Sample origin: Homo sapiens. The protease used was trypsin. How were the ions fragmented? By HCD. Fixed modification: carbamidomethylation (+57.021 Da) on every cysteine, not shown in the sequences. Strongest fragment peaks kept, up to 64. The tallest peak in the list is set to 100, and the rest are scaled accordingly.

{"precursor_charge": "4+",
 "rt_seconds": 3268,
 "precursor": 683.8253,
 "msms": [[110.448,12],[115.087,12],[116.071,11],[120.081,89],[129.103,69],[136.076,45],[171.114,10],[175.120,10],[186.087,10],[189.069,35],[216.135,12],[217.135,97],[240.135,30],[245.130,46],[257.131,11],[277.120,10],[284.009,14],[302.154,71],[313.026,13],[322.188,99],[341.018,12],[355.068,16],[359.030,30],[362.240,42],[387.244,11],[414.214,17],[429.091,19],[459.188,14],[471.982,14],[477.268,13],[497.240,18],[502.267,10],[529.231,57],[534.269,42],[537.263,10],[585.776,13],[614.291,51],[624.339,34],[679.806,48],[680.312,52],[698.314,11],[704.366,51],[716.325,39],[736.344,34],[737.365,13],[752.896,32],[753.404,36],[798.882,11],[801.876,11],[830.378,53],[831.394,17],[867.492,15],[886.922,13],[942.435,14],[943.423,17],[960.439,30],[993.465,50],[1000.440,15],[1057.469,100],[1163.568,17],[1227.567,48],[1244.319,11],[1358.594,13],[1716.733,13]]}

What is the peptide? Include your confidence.
EKAGQSDPFLGMIMGLGGGM(+15.99)DFDSKK
Certainty: 0.99

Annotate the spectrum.
120.081: imm. F | 129.103: y1-H2O+ | 171.114: int LG | 186.087: int GQ | 189.069: int GM | 216.135: int SK | 217.135: int PF-CO | 240.135: b2-H2O+ | 245.130: int PF | 302.154: int LGM | 362.240: y3+ | 477.268: y4+ | 497.240: b5-NH3+ | 529.231: y10++ | 537.263: b10++ | 585.776: y11++ | 614.291: y12++ | 624.339: y5+ | 679.806: y13++ | 680.312: y13++ isotope | 698.314: b7-H2O+ | 716.325: b7+ | 736.344: y14++ | 801.876: y15++ | 830.378: y16++ | 886.922: y17++ | 942.435: b9-H2O+ | 943.423: y8+ | 960.439: b9+ | 993.465: y10-CH4SO+ | 1000.440: y9+ | 1057.469: y10+ | 1163.568: y12-CH4SO+ | 1227.567: y12+ | 1358.594: y13+

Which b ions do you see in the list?
b7, b9 and b10.